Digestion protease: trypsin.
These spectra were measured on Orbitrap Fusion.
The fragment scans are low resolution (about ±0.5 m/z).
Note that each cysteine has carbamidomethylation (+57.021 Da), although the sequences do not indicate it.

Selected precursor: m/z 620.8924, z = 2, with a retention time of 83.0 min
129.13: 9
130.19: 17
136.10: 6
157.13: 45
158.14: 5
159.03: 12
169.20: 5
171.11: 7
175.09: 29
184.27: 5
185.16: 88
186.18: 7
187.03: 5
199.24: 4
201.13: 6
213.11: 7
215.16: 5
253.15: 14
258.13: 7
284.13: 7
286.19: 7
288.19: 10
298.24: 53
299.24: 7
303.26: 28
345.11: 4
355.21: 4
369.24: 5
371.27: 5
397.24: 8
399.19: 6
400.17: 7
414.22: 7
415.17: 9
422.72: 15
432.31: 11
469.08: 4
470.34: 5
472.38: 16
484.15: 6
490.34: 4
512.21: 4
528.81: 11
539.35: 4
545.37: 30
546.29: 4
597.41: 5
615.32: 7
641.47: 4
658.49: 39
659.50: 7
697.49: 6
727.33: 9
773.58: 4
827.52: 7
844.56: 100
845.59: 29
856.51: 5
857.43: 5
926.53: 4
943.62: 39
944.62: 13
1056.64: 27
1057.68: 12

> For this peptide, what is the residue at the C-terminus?
Arginine (R)

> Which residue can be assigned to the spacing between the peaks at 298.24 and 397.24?
A residue mass of 99.07, that of valine (V), matches the observed gap of 99.00.

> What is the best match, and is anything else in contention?
ALLVWLLEKR (firm, 99%)

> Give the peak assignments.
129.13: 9 unassigned
130.19: 17 unassigned
136.10: 6 unassigned
157.13: 45 a2
158.14: 5 unassigned
159.03: 12 immonium W
169.20: 5 unassigned
171.11: 7 unassigned
175.09: 29 y1
184.27: 5 unassigned
185.16: 88 b2
186.18: 7 unassigned
187.03: 5 unassigned
199.24: 4 unassigned
201.13: 6 unassigned
213.11: 7 unassigned
215.16: 5 unassigned
253.15: 14 unassigned
258.13: 7 unassigned
284.13: 7 unassigned
286.19: 7 y2-NH3
288.19: 10 unassigned
298.24: 53 b3
299.24: 7 unassigned
303.26: 28 y2
345.11: 4 unassigned
355.21: 4 unassigned
369.24: 5 a4
371.27: 5 unassigned
397.24: 8 b4
399.19: 6 unassigned
400.17: 7 unassigned
414.22: 7 unassigned
415.17: 9 y3-NH3
422.72: 15 y6^2
432.31: 11 y3
469.08: 4 unassigned
470.34: 5 unassigned
472.38: 16 y7^2
484.15: 6 unassigned
490.34: 4 unassigned
512.21: 4 unassigned
528.81: 11 y8^2
539.35: 4 unassigned
545.37: 30 y4
546.29: 4 y4+i
597.41: 5 unassigned
615.32: 7 unassigned
641.47: 4 y5-NH3
658.49: 39 y5
659.50: 7 y5+i
697.49: 6 unassigned
727.33: 9 unassigned
773.58: 4 unassigned
827.52: 7 y6-NH3
844.56: 100 y6
845.59: 29 y6+i
856.51: 5 unassigned
857.43: 5 unassigned
926.53: 4 y7-NH3
943.62: 39 y7
944.62: 13 y7+i
1056.64: 27 y8
1057.68: 12 y8+i